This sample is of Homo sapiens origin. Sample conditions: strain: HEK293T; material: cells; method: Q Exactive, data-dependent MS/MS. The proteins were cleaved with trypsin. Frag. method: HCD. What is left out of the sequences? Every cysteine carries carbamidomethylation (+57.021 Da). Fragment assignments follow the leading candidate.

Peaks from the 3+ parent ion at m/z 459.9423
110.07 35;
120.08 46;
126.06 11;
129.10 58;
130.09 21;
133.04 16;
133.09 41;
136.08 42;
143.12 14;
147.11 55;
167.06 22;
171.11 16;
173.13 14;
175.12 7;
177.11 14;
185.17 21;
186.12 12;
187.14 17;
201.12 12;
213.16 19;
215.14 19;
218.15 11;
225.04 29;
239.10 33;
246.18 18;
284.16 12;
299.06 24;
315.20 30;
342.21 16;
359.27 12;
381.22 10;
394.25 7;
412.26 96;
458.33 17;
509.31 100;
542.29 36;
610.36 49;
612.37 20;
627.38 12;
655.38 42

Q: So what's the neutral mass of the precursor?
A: Multiplying (m/z − 1.00728) by 3 gives a neutral mass of 1376.805 Da.

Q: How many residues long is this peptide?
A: Peptide length = 13 residues.

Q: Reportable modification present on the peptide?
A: Yep: carbamylation on the N-terminus.

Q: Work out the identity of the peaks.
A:
y1-H2O 129.10
y1-NH3 130.09
y1 147.11
IT-CO internal 187.14
y2-NH3 201.12
IT internal 215.14
y2 218.15
y3 315.20
b3 342.21
y4-H2O 394.25
y4 412.26
y5 509.31
b5 542.29
y6 610.36
a6 627.38
b6 655.38

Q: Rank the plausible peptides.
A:
- [Carbamyl]-GKLEAIITPPPAK: near certain, 99%

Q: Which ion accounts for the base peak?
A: You are looking at y5 at m/z 509.31, which corresponds to the last 5 residues (PPPAK), charge 1+.

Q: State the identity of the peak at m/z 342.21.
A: Identity of m/z 342.21: b3 - the first 3 residues (GKL), charge 1+.

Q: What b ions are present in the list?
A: b3, b5 and b6.